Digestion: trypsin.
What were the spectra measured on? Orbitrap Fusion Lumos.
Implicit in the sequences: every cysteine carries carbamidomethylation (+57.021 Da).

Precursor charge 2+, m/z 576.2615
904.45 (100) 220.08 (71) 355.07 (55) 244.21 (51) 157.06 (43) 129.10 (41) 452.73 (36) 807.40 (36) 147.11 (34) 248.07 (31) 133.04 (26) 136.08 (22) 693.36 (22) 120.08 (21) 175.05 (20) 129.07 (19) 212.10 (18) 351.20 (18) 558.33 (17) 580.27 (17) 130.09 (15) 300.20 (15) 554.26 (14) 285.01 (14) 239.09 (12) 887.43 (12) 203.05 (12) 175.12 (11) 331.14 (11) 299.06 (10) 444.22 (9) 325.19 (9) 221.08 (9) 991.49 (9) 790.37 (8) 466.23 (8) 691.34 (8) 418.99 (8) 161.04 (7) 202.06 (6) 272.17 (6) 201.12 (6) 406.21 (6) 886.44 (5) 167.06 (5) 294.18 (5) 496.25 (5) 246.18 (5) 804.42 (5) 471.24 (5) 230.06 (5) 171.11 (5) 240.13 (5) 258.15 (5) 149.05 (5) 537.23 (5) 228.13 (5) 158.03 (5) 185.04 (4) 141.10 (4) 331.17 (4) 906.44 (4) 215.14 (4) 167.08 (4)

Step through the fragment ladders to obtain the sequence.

At charge 2+, a precursor m/z of 576.2615 gives a neutral mass of 1150.508 Da.

y series (read from the C-terminus; start 19.018, water plus a proton):
y1 147.11: +128.09 = K
y2 294.18: +147.07 = F
y3 351.20: +57.02 = G
y4 466.23: +115.03 = D
y5 580.27: +114.04 = N
y6 693.36: +113.09 = L/I
y7 807.40: +114.04 = N
y8 904.45: +97.05 = P
y9 991.49: +87.04 = S
The last y ion falls 160.03 short of MH+, which corresponds to C(+57.02)

The spectrum is assigned to CSPNLNDGFK, calculated mass 1150.508 Da. The masses do not tell L from I, so that choice is not read from the ladders.

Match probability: 99%
Interpreted peaks: 120.08 immonium F | 129.10 y1-H2O | 130.09 y1-NH3 | 133.04 a1 | 147.11 y1 | 212.10 int(PN) | 220.08 a2 | 228.13 int(NL) | 230.06 b2-H2O | 248.07 b2 | 294.18 y2 | 325.19 int(PNL) | 351.20 y3 | 444.22 y8-NH3(2+) | 452.73 y8(2+) | 466.23 y4 | 496.25 y9(2+) | 554.26 int(PNLND) | 580.27 y5 | 693.36 y6 | 790.37 y7-NH3 | 807.40 y7 | 886.44 y8-H2O | 887.43 y8-NH3 | 904.45 y8 | 991.49 y9